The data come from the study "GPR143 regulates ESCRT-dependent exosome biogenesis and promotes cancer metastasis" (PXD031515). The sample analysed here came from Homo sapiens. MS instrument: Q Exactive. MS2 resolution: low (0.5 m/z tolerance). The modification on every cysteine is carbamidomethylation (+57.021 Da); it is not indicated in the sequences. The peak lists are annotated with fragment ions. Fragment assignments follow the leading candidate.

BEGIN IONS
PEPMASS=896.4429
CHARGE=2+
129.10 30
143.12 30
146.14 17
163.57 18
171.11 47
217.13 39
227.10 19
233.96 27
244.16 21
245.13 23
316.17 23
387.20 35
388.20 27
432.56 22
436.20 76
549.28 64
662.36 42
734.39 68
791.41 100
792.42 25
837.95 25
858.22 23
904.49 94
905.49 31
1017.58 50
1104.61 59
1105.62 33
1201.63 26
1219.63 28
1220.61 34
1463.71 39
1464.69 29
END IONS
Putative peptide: unknown